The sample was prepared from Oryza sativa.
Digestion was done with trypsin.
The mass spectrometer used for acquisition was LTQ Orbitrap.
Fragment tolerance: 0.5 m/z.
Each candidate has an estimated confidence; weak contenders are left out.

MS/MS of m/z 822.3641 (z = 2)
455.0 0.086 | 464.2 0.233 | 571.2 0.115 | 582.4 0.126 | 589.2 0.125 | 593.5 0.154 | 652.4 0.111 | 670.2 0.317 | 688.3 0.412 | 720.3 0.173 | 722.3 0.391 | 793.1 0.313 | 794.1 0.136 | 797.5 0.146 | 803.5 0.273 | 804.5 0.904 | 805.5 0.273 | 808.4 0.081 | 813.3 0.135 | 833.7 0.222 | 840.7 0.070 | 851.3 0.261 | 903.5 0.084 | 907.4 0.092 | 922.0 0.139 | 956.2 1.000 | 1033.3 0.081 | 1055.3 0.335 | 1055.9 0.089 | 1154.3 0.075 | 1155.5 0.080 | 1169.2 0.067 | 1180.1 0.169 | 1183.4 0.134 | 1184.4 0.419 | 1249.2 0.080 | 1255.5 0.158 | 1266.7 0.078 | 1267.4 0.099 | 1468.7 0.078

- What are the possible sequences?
  GETTAEVYAEESTEK
Confidence in the match: 0.99

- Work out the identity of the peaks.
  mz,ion
464.2,y4
571.2,b6-H2O
589.2,b6
670.2,b7-H2O
688.3,b7
720.3,y13-H2O²⁺
722.3,y6
793.1,y7
794.1,y7 iso1
813.3,precursor-H2O²⁺
851.3,b8
956.2,y8
1033.3,b10-H2O
1055.3,y9
1184.4,y10
1249.2,b12-H2O
1255.5,y11
1267.4,b12

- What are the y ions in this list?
  y4, y6, y7, y8, y9, y10 and y11.